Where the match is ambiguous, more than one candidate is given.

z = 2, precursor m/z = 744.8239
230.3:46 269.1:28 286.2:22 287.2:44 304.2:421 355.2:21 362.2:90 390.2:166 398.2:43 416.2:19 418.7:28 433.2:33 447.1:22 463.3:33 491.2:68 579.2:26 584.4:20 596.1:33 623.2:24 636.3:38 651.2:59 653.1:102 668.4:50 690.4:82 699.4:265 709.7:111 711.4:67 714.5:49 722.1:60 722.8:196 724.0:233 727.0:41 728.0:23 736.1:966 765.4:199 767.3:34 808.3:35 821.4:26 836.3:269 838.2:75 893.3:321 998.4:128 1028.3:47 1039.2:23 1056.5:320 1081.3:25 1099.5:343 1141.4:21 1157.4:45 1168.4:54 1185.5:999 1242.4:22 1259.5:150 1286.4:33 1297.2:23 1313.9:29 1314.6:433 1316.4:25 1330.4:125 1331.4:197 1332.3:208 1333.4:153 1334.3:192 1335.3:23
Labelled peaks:
- 304.2: y2 +ER
- 433.2: y3 +E
- 596.1: y4 +Y
- 653.1: y5 +G
- 998.4: y8 +C(+57.02)NA
- 1099.5: y9 +T
- 390.2: b1 +(+229.16)-C(+57.02)
- 491.2: b2 +T
- 651.2: b3 +C(+57.02)
- 765.4: b4 +N
- 836.3: b5 +A
- 893.3: b6 +G
- 1056.5: b7 +Y
- 1185.5: b8 +E
- 1314.6: b9 +E
- 286.2: y2-H2O
- 287.2: y2-NH3
- 416.2: y3-NH3
- 579.2: y4-NH3
- 636.3: y5-NH3
- 821.4: y7-NH3
- 1081.3: y9-H2O
- 1168.4: b8-NH3
- 362.2: a1
- 463.3: a2
- 623.2: a3
- 736.1: precursor-H2O²⁺
Best candidate: (+229.16)-C(+57.02)TC(+57.02)NAGYEER
Probability correct: 0.99
Calculated mass: 1487.6336 Da | Mass error: -0.2 ppm | Share of listed intensity explained: 65% | Cleavages seen: 9 of 9 | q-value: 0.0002 | Protein match: Ephrin type-A receptor 3 (Epha3, P29319) | Residues: 256-265 | Observed mass: 1487.633 Da | Stretches of unproven order: none

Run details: Organism: Mus musculus. Digest: trypsin. For these spectra the fragmentation method was CID. Expect fragment mass errors of up to 0.5 m/z.